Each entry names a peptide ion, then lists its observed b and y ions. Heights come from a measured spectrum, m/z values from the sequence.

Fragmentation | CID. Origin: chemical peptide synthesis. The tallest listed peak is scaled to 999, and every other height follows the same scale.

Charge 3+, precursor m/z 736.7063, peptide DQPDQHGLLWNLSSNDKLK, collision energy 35
1. 244.093=40 "b2"
2. 388.292=10 "y3"
3. 509.780=10 "y9^2"
4. 602.820=30 "y10^2"
5. 617.362=10 "y5"
6. 652.805=10 "b11^2"
7. 659.362=10 "y11^2"
8. 704.394=20 "y6"
9. 709.347=30 "b12^2"
10. 721.290=10 "b6"
11. 791.426=60 "y7"
12. 812.944=40 "y14^2"
13. 876.973=50 "y15^2"
14. 904.510=20 "y8"
15. 910.914=20 "b16^2"
16. 934.487=20 "y16^2"
17. 974.961=70 "b17^2"
18. 983.013=999 "y17^2"
19. 1004.480=20 "b9"
20. 1018.553=30 "y9"
21. 1031.503=30 "b18^2"

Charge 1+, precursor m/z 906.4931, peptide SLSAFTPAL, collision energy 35
1. 288.155=25 "b3"
2. 300.192=212 "y3"
3. 359.193=12 "b4"
4. 401.239=350 "y4"
5. 506.261=37 "b5"
6. 548.308=75 "y5"
7. 607.309=999 "b6"
8. 619.345=62 "y6"
9. 704.361=37 "b7"
10. 706.377=187 "y7"
11. 775.398=287 "b8"
12. 819.461=25 "y8"

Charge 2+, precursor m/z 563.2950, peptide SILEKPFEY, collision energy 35
1. 182.081=120 "y1"
2. 201.123=240 "b2"
3. 311.124=20 "y2"
4. 314.207=110 "b3"
5. 443.250=160 "b4"
6. 458.192=20 "y3"
7. 463.237=539 "y7^2"
8. 472.758=70 "b8^2"
9. 555.245=150 "y4"
10. 683.340=200 "y5"
11. 812.383=340 "y6"
12. 815.466=70 "b7"
13. 925.467=999 "y7"
14. 944.509=430 "b8"

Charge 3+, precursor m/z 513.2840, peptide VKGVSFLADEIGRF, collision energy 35
1. 166.086=120 "y1"
2. 228.171=20 "b2"
3. 246.650=60 "y4^2"
4. 285.192=10 "b3"
5. 311.171=20 "y5^2"
6. 322.187=80 "y2"
7. 366.226=140 "b7^2"
8. 368.685=170 "y6^2"
9. 379.209=999 "y3"
10. 384.261=80 "b4"
11. 401.745=150 "b8^2"
12. 404.203=150 "y7^2"
13. 459.258=340 "b9^2"
14. 460.745=90 "y8^2"
15. 471.293=50 "b5"
16. 492.293=749 "y4"
17. 523.779=160 "b10^2"
18. 534.280=30 "y9^2"
19. 577.796=100 "y10^2"
20. 580.322=529 "b11^2"
21. 608.832=50 "b12^2"
22. 618.361=90 "b6"
23. 621.336=180 "y5"
24. 655.841=20 "y12^2"
25. 686.883=529 "b13^2"
26. 719.888=20 "y13^2"
27. 731.445=190 "b7"
28. 736.362=300 "y6"
29. 802.482=170 "b8"
30. 807.400=130 "y7"
31. 917.509=50 "b9"
32. 1046.552=70 "b10"

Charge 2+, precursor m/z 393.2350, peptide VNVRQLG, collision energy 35
1. 189.123=96 "y2"
2. 214.119=588 "b2"
3. 299.177=82 "b5^2"
4. 313.187=205 "b3"
5. 317.182=55 "y3"
6. 343.701=82 "y6^2"
7. 355.719=999 "b6^2"
8. 469.288=96 "b4"
9. 473.283=506 "y4"
10. 572.352=890 "y5"
11. 597.347=219 "b5"
12. 686.394=233 "y6"

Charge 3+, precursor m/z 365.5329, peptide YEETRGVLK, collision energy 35
1. 130.602=20 "y2^2"
2. 147.113=70 "y1"
3. 260.197=20 "y2"
4. 286.698=10 "y5^2"
5. 293.113=190 "b2"
6. 337.221=260 "y6^2"
7. 340.156=10 "b5^2"
8. 359.265=10 "y3"
9. 401.743=999 "y7^2"
10. 416.287=20 "y4"
11. 418.201=10 "b7^2"
12. 422.156=30 "b3"
13. 466.264=729 "y8^2"
14. 474.743=20 "b8^2"

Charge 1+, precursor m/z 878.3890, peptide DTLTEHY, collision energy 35
1. 319.140=360 "y2"
2. 431.214=20 "b4"
3. 448.183=80 "y3"
4. 549.230=190 "y4"
5. 560.256=40 "b5"
6. 662.314=130 "y5"
7. 697.315=999 "b6"
8. 763.362=519 "y6"

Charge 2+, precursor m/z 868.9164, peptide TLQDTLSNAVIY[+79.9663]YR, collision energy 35
1. 338.182=140 "y2"
2. 343.198=20 "b3"
3. 458.225=40 "b4"
4. 559.272=60 "b5"
5. 581.212=999 "y3"
6. 672.356=140 "b6"
7. 694.296=679 "y4"
8. 759.388=60 "b7"
9. 761.851=310 "y12^2"
10. 793.364=380 "y5"
11. 818.393=20 "y13^2"
12. 864.402=30 "y6"
13. 944.468=170 "b9"
14. 978.444=260 "y7"
15. 1043.537=250 "b10"
16. 1065.476=759 "y8"
17. 1156.621=340 "b11"
18. 1178.561=230 "y9"
19. 1279.608=120 "y10"
20. 1394.635=140 "y11"
21. 1399.651=130 "b12"
22. 1562.714=40 "b13"

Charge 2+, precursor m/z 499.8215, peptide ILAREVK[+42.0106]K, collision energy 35
1. 147.113=80 "y1"
2. 227.175=100 "b2"
3. 227.660=30 "b4^2"
4. 298.213=20 "b3"
5. 317.218=310 "y2"
6. 341.716=20 "b6^2"
7. 351.219=30 "y5^2"
8. 386.737=160 "y6^2"
9. 416.287=140 "y3"
10. 426.769=160 "b7^2"
11. 443.279=490 "y7^2"
12. 454.314=60 "b4"
13. 545.329=40 "y4"
14. 583.356=190 "b5"
15. 682.425=569 "b6"
16. 701.430=90 "y5"
17. 772.468=529 "y6"
18. 852.530=999 "b7"
19. 885.552=90 "y7"

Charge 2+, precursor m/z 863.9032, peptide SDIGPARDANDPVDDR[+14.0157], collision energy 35
1. 304.162=180 "y2"
2. 541.262=30 "b6"
3. 615.310=709 "y5"
4. 629.295=10 "y11^2"
5. 654.813=10 "b13^2"
6. 677.821=20 "y12^2"
7. 697.363=20 "b7"
8. 712.326=20 "b14^2"
9. 730.337=20 "y6"
10. 762.874=999 "y14^2"
11. 769.840=10 "b15^2"
12. 812.390=110 "b8"
13. 820.387=30 "y15^2"
14. 844.380=10 "y7"
15. 915.417=90 "y8"
16. 997.470=20 "b10"
17. 1030.444=30 "y9"
18. 1112.497=949 "b11"
19. 1257.582=10 "y11"
20. 1308.618=10 "b13"
21. 1423.645=310 "b14"
22. 1538.672=60 "b15"

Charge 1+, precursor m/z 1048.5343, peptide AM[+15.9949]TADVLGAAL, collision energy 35
1. 444.282=20 "y5"
2. 506.192=10 "b5"
3. 543.350=20 "y6"
4. 605.260=50 "b6"
5. 658.377=40 "y7"
6. 718.344=180 "b7"
7. 729.414=40 "y8"
8. 775.365=90 "b8"
9. 830.462=20 "y9"
10. 846.403=589 "b9"
11. 917.440=999 "b10"